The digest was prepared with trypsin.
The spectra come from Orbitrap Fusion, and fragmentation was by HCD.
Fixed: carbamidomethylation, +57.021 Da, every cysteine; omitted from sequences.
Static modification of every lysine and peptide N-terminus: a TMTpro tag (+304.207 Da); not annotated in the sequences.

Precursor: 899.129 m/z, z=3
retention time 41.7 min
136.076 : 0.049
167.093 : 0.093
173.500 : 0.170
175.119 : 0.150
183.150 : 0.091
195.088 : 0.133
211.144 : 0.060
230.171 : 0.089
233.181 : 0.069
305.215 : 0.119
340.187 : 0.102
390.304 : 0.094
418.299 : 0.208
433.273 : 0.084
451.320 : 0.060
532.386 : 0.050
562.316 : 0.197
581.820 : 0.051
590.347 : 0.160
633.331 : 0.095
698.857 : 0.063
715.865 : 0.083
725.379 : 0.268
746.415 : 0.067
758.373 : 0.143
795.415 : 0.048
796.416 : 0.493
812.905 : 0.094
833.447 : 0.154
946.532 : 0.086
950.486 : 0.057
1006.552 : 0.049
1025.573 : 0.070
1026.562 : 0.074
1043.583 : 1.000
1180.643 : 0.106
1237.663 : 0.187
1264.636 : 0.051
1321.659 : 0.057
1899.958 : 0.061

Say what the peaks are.
175.119 = y1 +R, 633.331 = y6, 746.415 = y7 +L, 833.447 = y8 +S, 946.532 = y9 +L, 1043.583 = y10 +P, 1180.643 = y11 +H, 1237.663 = y12 +G, 1899.958 = y18, 950.486 = y18++, 433.273 = b2 +GA, 562.316 = b3 +E, 725.379 = b4 +Y, 796.416 = b5 +A, 1006.552 = b7 +PL, 1264.636 = b9 +EE, 1321.659 = b10 +G, 758.373 = b12++ +HG, 1025.573 = y10-H2O, 1026.562 = y10-NH3, 581.820 = y11-H2O++, 167.093 = internal-GH-CO, 183.150 = internal-PL-CO, 195.088 = internal-GH, 211.144 = internal-PL, 340.187 = internal-PLE, 136.076 = immonium Y, 305.215 = tag ion

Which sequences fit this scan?
1. GAEYAPLEEGHGHPLSLGNTSVR | 99%